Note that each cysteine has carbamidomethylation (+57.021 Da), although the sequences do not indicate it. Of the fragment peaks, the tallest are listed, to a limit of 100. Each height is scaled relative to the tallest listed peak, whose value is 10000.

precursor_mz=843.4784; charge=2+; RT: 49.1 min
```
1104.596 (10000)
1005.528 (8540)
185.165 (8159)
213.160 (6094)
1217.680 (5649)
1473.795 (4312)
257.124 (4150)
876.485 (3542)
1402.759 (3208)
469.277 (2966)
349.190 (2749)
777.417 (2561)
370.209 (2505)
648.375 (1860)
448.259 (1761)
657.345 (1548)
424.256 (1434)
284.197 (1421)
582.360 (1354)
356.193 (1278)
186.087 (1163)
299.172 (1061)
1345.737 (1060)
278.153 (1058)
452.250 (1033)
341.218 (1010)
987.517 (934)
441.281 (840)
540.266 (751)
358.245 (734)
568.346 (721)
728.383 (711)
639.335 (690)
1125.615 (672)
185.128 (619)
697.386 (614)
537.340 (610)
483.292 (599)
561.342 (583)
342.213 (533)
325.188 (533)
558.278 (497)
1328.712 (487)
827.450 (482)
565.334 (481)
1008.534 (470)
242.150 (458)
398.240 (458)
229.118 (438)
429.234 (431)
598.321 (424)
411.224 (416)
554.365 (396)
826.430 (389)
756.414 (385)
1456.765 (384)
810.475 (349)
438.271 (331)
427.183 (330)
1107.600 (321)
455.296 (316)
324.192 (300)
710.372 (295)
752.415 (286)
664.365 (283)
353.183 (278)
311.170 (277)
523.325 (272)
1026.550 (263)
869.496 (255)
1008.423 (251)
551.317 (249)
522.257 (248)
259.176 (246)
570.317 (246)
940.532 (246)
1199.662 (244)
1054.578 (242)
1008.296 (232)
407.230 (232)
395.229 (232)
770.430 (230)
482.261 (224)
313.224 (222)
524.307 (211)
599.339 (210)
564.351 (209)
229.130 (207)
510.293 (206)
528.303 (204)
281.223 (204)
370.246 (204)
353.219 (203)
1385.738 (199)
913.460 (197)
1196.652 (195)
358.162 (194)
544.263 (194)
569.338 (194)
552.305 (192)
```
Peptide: VIAGQLVEVESLVAMK
Confidence: 0.99
Modifications: none; Elemental formula: C75H132N18O23S; Calculated monoisotopic mass: 1684.9433 Da; Precursor mass error: -0.6 ppm; Intensity explained: 79%; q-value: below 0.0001; From protein: NADH-ubiquinone oxidoreductase 78 kDa subunit, mitochondrial (CTHT_0005960, G0RYA1); Position in protein: 353-368
Assigned peaks: 278.15 y_2, 349.19 y_3, 448.26 y_4, 561.34 y_5, 648.38 y_6, 777.42 y_7, 876.49 y_8, 1005.53 y_9, 1104.60 y_10, 1217.68 y_11, 1345.74 y_12, 1402.76 y_13, 1473.80 y_14, 213.16 b_2, 284.20 b_3, 341.22 b_4, 469.28 b_5, 582.36 b_6, 810.48 b_8, 1125.62 b_11, 987.52 y_9-H2O, 1199.66 y_11-H2O, 1328.71 y_12-NH3, 664.37 y_12-H2O^2, 1385.74 y_13-NH3, 1456.77 y_14-NH3, 452.25 b_5-NH3, 564.35 b_6-H2O, 565.33 b_6-NH3, 1107.60 b_11-H2O, 185.17 a_2, 313.22 a_4, 441.28 a_5, 554.37 a_6, 185.13 internal IA, 186.09 internal GQ, 229.12 internal VE, 242.15 internal QL, 257.12 internal AGQ, 299.17 internal GQL, 358.16 internal EVE, 370.21 internal IAGQ, 398.24 internal GQLV, 429.23 internal VESL

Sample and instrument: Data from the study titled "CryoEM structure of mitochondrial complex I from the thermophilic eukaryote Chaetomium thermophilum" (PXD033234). Species sampled: Thermochaetoides thermophila. The sample: material: purified mitochondrial complex I. Peptides were generated by digestion with trypsin. Instrument = Orbitrap Fusion Lumos; fragmentation = HCD.